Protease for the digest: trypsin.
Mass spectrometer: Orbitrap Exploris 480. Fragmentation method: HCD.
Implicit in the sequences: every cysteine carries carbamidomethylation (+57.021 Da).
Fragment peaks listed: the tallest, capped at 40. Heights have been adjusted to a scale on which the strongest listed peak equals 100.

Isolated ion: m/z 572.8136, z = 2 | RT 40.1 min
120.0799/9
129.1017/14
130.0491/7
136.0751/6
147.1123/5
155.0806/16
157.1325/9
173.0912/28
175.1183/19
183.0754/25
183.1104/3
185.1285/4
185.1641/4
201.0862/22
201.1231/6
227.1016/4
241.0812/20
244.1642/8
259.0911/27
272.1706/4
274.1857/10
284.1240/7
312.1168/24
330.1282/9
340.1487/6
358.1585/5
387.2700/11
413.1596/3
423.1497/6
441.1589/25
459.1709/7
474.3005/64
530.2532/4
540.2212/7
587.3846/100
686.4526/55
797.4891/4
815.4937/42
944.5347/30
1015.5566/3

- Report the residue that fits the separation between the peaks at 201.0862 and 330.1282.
  The residue matching the gap of 129.0420 is glutamate (E), residue mass 129.0426.

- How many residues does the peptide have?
  Residues: 10.

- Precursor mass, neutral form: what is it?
  (m/z − 1.00728) × 2 = 1143.613 Da.

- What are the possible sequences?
    EAEEVLSIVR [0.99]

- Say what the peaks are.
  a2 = 173.0912, y1 = 175.1183, b2-H2O = 183.0754, LS-H2O internal = 183.1104, b2 = 201.0862, LS internal = 201.1231, EE-H2O internal = 241.0812, EE internal = 259.0911, y2 = 274.1857, b3-H2O = 312.1168, b3 = 330.1282, EEV-H2O internal = 340.1487, EEV internal = 358.1585, y3 = 387.2700, b4-H2O = 441.1589, b4 = 459.1709, y4 = 474.3005, y5 = 587.3846, y6 = 686.4526, y7-H2O = 797.4891, y7 = 815.4937, y8 = 944.5347

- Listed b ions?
  b2, b3 and b4.

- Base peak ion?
  Peak m/z 587.3846 -> y5: the last 5 residues (LSIVR), charge 1+.

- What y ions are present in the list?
  y1, y2, y3, y4, y5, y6, y7 and y8.

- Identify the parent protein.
  Laminin subunit beta-1 (lam-1, O44565), residues 1464 to 1473.